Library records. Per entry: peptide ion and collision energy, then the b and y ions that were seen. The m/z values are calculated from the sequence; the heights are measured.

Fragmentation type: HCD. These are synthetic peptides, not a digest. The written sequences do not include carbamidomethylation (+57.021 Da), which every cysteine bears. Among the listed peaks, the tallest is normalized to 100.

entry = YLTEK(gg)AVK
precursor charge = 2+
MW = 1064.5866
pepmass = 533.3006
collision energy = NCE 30
147.113 10% [y1]; 246.181 3% [y2]; 277.155 20% [b2]; 317.218 4% [y3]; 378.202 2% [b3]; 395.227 5% [y6++]; 451.769 4% [y7++]; 559.356 9% [y4];
688.399 13% [y5]; 789.446 100% [y6]; 820.420 2% [b6]; 902.531 16% [y7]; 919.488 3% [b7]

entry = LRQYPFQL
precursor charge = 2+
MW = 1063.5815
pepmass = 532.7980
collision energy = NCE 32
132.102 15% [y1]; 260.160 8% [y2]; 270.192 5% [b2]; 281.161 7% [b4++]; 329.687 41% [b5++]; 398.251 12% [b3]; 403.221 7% [b6++]; 504.282 5% [y4];
561.314 100% [b4]; 658.367 6% [b5]; 805.436 69% [b6]; 933.494 16% [b7]; 951.505 3% [y7]

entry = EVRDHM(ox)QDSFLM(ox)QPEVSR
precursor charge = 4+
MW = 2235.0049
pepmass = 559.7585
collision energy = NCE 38
175.119 22% [y1]; 229.118 2% [b2]; 262.151 10% [y2]; 294.161 15% [y5++]; 319.156 7% [b5++]; 361.219 26% [y3]; 385.219 4% [b3]; 392.674 4% [b6++];
456.703 7% [b7++]; 490.262 24% [y4]; 500.246 9% [b4]; 514.217 30% [b8++]; 557.733 50% [b9++]; 587.315 100% [y5]; 631.267 26% [b10++]; 637.305 18% [b5];
687.809 10% [b11++]; 715.373 11% [y6]; 784.341 5% [b6]; 1027.426 1% [b8]; 1114.458 2% [b9]; 1261.527 3% [b10]

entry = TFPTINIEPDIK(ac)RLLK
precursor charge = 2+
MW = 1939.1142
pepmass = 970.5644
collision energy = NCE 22
249.123 1% [b2]; 260.197 1% [y2]; 560.308 2% [b5]; 674.351 1% [b6]; 690.914 1% [y11++]; 699.488 1% [y5]; 787.435 2% [b7]; 812.572 9% [y6];
840.970 2% [b14++]; 846.506 100% [y14++]; 897.512 12% [b15++]; 916.477 5% [b8]; 920.041 1% [y15++]; 1024.651 20% [y8]; 1128.557 5% [b10]; 1153.694 10% [y9];
1266.778 2% [y10]; 1380.821 10% [y11]

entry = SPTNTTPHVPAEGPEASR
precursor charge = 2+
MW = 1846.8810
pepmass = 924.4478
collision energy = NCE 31
175.119 2% [y1]; 185.092 1% [b2]; 262.151 1% [y2]; 333.188 4% [y3]; 400.183 5% [b4]; 501.230 5% [b5]; 559.283 1% [y5]; 575.286 1% [y11++];
602.278 9% [b6]; 616.305 18% [y6]; 623.812 8% [y12++]; 674.336 2% [y13++]; 724.860 2% [y14++]; 781.882 4% [y15++]; 832.405 8% [y16++]; 836.390 10% [b8];
837.392 4% [b17++]; 880.932 4% [y17++]; 913.437 100% [y9]; 935.458 31% [b9]; 1012.506 12% [y10]; 1149.565 5% [y11]; 1232.591 2% [b12]; 1246.617 56% [y12];
1347.665 6% [y13]; 1448.713 4% [y14]; 1562.756 1% [y15]

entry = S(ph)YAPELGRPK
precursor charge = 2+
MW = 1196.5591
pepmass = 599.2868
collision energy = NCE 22
244.166 5% [y2]; 331.069 22% [b2]; 398.737 55% [y7++]; 400.267 1% [y3]; 402.106 53% [b3]; 434.256 31% [y8++]; 457.288 10% [y4]; 515.788 17% [y9++];
570.372 8% [y5]; 628.201 1% [b5]; 699.415 2% [y6]; 741.286 2% [b6]; 796.468 100% [y7]; 867.505 6% [y8]; 954.408 5% [b8]

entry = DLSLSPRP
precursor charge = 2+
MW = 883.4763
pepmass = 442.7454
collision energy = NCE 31
116.071 3% [y1]; 229.118 21% [b2]; 272.172 3% [y2]; 316.150 8% [b3]; 369.224 18% [y3]; 456.257 46% [y4]; 569.341 26% [y5]; 656.373 100% [y6]

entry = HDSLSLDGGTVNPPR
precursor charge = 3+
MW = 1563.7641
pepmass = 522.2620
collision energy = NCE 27
175.119 5% [y1]; 185.116 11% [y3++]; 242.137 2% [y4++]; 253.093 10% [b2]; 272.172 7% [y2]; 291.672 4% [y5++]; 327.166 2% [b6++]; 340.125 4% [b3];
369.224 71% [y3]; 384.680 5% [b7++]; 413.190 7% [b8++]; 441.701 5% [b9++]; 453.209 13% [b4]; 483.267 100% [y4]; 492.225 7% [b10++]; 540.241 35% [b5];
582.336 35% [y5]; 653.325 19% [b6]; 683.383 11% [y6]; 740.405 9% [y7]; 768.352 24% [b7]; 797.426 18% [y8]; 825.374 8% [b8]; 882.395 14% [b9];
912.453 11% [y9]; 983.443 16% [b10]; 1082.511 2% [b11]; 1196.554 2% [b12]

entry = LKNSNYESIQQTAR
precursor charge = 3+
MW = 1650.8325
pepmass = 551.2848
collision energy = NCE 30
175.119 9% [y1]; 246.156 8% [y2]; 302.164 6% [y5++]; 347.204 21% [y3]; 356.229 6% [b3]; 358.706 3% [y6++]; 360.687 2% [b6++]; 402.222 1% [y7++];
425.209 3% [b7++]; 443.261 3% [b4]; 468.725 5% [b8++]; 475.262 46% [y4]; 557.304 11% [b5]; 603.321 100% [y5]; 716.405 19% [y6]; 720.367 25% [b6];
803.437 52% [y7]; 849.410 8% [b7]; 932.480 6% [y8]; 936.442 20% [b8]; 1049.526 3% [b9]

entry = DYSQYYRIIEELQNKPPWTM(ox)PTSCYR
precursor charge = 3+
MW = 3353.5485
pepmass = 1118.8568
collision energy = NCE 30
279.098 7% [b2]; 657.784 7% [y10++]; 666.317 2% [b10++]; 706.310 100% [y11++]; 730.838 7% [b11++]; 770.358 2% [y12++]; 783.345 23% [y6]; 930.381 7% [y7];
947.951 5% [y15++]; 1021.005 16% [b16++]; 1031.428 7% [y8]; 1089.500 7% [b8]; 1202.584 14% [b9]; 1217.508 2% [y9]; 1314.561 16% [y10]; 1331.627 14% [b10];
1411.613 42% [y11]; 1460.669 14% [b11]; 1573.753 9% [b12]; 1701.812 7% [b13]; 1815.855 2% [b14]; 1943.950 7% [b15]

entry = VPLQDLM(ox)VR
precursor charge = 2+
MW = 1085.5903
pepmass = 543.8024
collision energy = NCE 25
175.119 2% [y1]; 197.128 9% [b2]; 310.213 3% [b3]; 421.223 1% [y3]; 438.271 2% [b4]; 445.742 4% [y7++]; 494.268 100% [y8++]; 534.307 4% [y4];
553.298 2% [b5]; 649.334 8% [y5]; 777.392 12% [y6]; 890.476 11% [y7]; 987.529 3% [y8]

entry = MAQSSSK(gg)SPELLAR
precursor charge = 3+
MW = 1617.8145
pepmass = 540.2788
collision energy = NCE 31
175.119 8% [y1]; 203.085 19% [b2]; 246.156 8% [y2]; 331.143 12% [b3]; 349.713 46% [y6++]; 359.240 16% [y3]; 393.229 5% [y7++]; 418.175 4% [b4];
472.324 32% [y4]; 514.298 6% [y8++]; 557.814 10% [y9++]; 592.240 2% [b6]; 601.367 23% [y5]; 644.846 12% [y11++]; 698.420 100% [y6]; 708.876 4% [y12++];
744.394 14% [y13++]; 785.452 54% [y7]; 921.409 3% [b8]; 1027.589 5% [y8]; 1114.621 4% [y9]; 1201.654 4% [y10]; 1288.686 2% [y11]

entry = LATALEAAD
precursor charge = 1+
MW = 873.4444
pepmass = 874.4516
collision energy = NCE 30
185.128 42% [b2]; 205.082 13% [y2]; 286.176 69% [b3]; 357.213 100% [b4]; 405.162 12% [y4]; 470.297 41% [b5]; 599.340 19% [b6]; 670.377 35% [b7]

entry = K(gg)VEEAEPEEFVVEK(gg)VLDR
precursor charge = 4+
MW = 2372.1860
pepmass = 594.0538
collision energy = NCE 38
175.119 72% [y1]; 290.146 30% [y2]; 342.214 23% [b2]; 372.722 11% [y5++]; 403.230 65% [y3]; 437.243 5% [y6++]; 471.256 37% [b3]; 486.777 8% [y7++];
502.298 79% [y4]; 525.279 3% [y12+++]; 600.299 45% [b4]; 671.336 76% [b5]; 674.367 6% [y10++]; 744.436 55% [y5]; 787.415 13% [y12++]; 800.378 29% [b6];
873.479 86% [y6]; 972.547 100% [y7]; 1071.616 40% [y8]; 1218.684 25% [y9]; 1347.727 17% [y10]; 1476.769 7% [y11]